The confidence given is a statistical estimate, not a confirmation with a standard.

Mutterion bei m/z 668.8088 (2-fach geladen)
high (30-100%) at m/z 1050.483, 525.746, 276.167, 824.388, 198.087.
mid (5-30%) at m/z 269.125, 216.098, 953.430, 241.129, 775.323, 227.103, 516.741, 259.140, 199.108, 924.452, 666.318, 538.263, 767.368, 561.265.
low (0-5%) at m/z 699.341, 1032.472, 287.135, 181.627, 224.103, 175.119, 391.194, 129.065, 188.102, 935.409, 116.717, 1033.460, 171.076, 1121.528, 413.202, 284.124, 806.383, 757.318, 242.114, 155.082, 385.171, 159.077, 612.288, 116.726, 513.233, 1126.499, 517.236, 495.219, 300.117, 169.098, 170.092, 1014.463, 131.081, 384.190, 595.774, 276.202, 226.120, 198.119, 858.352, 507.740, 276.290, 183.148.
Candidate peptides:
  AGSAPEGTQFDTR (0.99)
Modifications: none | Mass error: -1.8 ppm | Matched intensity: 85% | Bonds covered: 11 of 12 | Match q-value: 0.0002 | Measured neutral mass: 1335.603 Da | Stretches of unproven order: A1-G2
Peak assignments:
175.119: y1
276.167: y2
391.194: y3
538.263: y4
666.318: y5
767.368: y6
824.388: y7
953.430: y8
1050.483: y9
525.746: y9++
1121.528: y10
561.265: y10++
129.065: b2
216.098: b3
287.135: b4
384.190: b5
513.233: b6
259.140: y2-NH3
806.383: y7-H2O
1032.472: y9-H2O
1033.460: y9-NH3
516.741: y9-H2O++
517.236: y9-NH3++
595.774: y11-H2O++
198.087: b3-H2O
269.125: b4-H2O
495.219: b6-H2O
188.102: a3
131.081: int SA-CO
159.077: int SA
169.098: int AP
199.108: int PE-CO
227.103: int PE
284.124: int PEG
385.171: int SAPE

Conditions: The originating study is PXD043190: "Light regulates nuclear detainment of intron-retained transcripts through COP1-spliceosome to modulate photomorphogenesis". The origin of the sample is Arabidopsis thaliana. Recorded for this sample: genotype: DCS3 overexpression (HA tag); treatment: immunoprecipitation bait DCS3 (HA tag). Enzyme: trypsin. Precursors were fragmented using HCD; instrument: Orbitrap Fusion.